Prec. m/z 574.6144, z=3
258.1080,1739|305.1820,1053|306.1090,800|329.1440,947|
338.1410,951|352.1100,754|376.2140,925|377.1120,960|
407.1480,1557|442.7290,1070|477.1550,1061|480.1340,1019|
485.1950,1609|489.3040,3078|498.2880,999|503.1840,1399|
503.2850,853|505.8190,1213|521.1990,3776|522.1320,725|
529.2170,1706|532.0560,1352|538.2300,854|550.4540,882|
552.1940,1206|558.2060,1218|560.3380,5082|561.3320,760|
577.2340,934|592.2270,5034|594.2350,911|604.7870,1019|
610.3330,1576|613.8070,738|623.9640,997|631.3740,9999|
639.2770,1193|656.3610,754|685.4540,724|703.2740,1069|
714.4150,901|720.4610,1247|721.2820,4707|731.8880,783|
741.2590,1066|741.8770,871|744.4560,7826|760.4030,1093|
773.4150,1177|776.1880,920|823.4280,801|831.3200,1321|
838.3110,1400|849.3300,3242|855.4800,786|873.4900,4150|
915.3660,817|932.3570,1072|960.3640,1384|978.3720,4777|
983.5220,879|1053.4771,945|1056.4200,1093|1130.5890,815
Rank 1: (cam)-M(ox)TNTAEQEIAALASAK
Reliability: leaning
Fragment ions: internal-EQ 258.11, y3 305.18, b2 306.11, internal-AEQ 329.14, y4 376.21, y5 489.30, b4-H2O 503.18, b4 521.20, y6 560.34, b5 592.23, y7 631.37, b6-H2O 703.27, b6 721.28, y8 744.46, b7-H2O 831.32, b7 849.33, y9-H2O 855.48, y9 873.49, b8-H2O 960.36, b8 978.37, y11 1130.59

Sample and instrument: The protease here was trypsin. For these measurements the instrument was timsTOF Pro.